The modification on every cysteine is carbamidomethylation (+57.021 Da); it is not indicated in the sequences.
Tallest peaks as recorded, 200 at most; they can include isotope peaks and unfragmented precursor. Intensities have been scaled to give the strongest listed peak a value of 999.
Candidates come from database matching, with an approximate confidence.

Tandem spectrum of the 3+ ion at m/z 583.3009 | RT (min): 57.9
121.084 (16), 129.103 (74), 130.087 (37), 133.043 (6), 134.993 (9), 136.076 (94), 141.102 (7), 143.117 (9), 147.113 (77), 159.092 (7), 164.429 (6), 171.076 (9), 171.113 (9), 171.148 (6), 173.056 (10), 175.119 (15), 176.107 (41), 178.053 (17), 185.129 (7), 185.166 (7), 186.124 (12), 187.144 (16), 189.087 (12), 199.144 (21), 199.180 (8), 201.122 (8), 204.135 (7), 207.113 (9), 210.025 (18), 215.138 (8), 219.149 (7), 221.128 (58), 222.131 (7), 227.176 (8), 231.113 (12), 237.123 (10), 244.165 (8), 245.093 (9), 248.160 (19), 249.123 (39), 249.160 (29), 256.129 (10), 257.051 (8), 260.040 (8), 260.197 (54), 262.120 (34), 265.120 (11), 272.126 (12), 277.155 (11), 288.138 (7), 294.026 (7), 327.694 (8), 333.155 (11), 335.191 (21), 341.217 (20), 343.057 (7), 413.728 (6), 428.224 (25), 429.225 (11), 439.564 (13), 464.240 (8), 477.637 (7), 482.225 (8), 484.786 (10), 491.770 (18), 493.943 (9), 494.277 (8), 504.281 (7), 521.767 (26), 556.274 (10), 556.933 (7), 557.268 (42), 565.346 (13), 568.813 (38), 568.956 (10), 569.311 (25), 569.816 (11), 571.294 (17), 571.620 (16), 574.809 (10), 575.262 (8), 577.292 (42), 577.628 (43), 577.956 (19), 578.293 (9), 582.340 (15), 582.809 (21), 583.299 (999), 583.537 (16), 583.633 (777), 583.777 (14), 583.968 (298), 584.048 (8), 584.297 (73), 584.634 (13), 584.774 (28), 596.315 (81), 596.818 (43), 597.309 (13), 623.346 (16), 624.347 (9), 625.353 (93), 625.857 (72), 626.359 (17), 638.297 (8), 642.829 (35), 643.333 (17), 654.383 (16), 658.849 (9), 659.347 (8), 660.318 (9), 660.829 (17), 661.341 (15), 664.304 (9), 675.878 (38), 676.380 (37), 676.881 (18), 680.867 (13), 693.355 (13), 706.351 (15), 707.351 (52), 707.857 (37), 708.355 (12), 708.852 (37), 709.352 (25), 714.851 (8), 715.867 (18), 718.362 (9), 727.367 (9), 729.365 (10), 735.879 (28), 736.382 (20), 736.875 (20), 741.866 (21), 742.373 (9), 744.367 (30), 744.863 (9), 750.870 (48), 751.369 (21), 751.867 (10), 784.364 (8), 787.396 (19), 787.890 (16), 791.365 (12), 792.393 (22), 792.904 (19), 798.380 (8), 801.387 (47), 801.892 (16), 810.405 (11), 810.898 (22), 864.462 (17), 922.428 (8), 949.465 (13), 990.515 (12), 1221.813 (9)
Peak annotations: 147.11 y1 +K, 248.16 y2 +T, 335.19 y3 +S, 464.24 y4 +E, 706.35 y6 +IE, 922.43 y8 +TD, 596.32 y10 2+ +LR, 660.83 y11 2+ +E, 718.36 y12 2+ +D, 428.22 b4, 557.27 b5 +E, 413.73 b7 2+ +LR, 521.77 b9 2+ +TD, 642.83 b11 2+ +IE, 707.35 b12 2+ +E, 750.87 b13 2+ +S, 801.39 b14 2+ +T, 129.10 y1-H2O, 130.09 y1-NH3, 159.09 y3-H2O 2+, 575.26 y5-H2O, 288.14 y5-H2O 2+, 741.87 b13-H2O 2+, 792.39 b14-H2O 2+, 577.29 p-H2O 3+, 583.30 p 3+, 429.23 b4 M+1, 577.63 p-H2O 3+ M+1, 583.63 p 3+ M+1, 583.97 p 3+ M+2, 584.30 p 3+ M+3, 596.82 y10 2+ M+1, 643.33 b11 2+ M+1, 707.86 b12 2+ M+1, 708.36 b12 2+ M+2, 742.37 b13-H2O 2+ M+1, 751.37 b13 2+ M+1, 751.87 b13 2+ M+2, 801.89 b14 2+ M+1
Call: GRVDELRTDIEESTK (secure)
Formula: C71H122N22O29 | Calculated monoisotopic mass: 1746.8748 Da | Cleavages seen: 9 of 14 | Protein's organism: Pristionchus pacificus | Neutral mass: 1746.881 Da | Order taken from the database: G1-V3, L6-R7, T8-D9, I10-E11

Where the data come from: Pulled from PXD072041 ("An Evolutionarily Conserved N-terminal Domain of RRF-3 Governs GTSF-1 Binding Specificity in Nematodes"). Organisms in this study: Caenorhabditis briggsae and Pristionchus pacificus. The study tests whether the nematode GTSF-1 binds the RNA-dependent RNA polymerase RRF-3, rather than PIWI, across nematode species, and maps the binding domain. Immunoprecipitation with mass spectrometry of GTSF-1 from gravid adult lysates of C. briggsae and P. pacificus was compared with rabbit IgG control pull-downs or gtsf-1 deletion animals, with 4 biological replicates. Recorded for this sample: material: whole animals (gravid adults); genotype: wild type; treatment: IgG control (rabbit IgG); time: adult; extract: immunoprecipitation. The protease used was trypsin. The measurements used Q Exactive Plus as the mass spectrometer and HCD for fragmentation.